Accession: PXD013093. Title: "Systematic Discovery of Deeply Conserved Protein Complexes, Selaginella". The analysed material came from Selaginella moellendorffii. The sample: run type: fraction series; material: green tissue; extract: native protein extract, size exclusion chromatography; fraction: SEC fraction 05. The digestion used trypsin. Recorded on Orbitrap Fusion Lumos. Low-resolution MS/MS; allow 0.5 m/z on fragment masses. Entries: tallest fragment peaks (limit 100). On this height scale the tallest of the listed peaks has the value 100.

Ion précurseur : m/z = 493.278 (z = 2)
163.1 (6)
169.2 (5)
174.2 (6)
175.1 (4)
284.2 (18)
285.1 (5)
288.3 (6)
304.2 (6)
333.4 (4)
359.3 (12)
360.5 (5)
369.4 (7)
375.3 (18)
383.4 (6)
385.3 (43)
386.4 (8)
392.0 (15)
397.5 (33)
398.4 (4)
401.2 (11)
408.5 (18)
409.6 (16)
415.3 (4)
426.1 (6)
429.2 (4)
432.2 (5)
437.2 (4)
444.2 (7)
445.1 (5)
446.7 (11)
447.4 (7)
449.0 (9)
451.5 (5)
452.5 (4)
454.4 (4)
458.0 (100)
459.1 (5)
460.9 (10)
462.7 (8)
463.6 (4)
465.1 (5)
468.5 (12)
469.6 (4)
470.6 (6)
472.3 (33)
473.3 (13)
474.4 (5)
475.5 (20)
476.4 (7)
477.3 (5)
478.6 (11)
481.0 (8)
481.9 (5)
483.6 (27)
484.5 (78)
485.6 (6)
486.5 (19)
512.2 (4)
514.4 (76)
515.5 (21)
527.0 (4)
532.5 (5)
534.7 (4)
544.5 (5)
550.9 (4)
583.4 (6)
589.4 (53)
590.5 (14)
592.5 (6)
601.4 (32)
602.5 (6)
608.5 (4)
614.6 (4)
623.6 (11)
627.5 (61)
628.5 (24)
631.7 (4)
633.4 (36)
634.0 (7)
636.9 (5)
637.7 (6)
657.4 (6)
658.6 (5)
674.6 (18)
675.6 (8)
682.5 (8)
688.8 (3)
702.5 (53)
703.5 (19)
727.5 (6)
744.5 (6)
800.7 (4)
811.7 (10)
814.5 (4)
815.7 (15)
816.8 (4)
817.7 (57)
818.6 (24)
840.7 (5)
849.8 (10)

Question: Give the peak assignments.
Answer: [(359.3, "y3 +IAR"), (472.3, "y4 +I"), (601.4, "y5 +E"), (288.3, "b2 +WT"), (385.3, "b3 +P"), (514.4, "b4 +E"), (627.5, "b5 +I"), (811.7, "b7 +IA"), (484.5, "precursor-18^2+"), (386.4, "b3 M+1"), (473.3, "y4 M+1"), (515.5, "b4 M+1"), (602.5, "y5 M+1"), (628.5, "b5 M+1")]

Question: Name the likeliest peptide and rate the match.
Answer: WTPEIIAR (highly likely)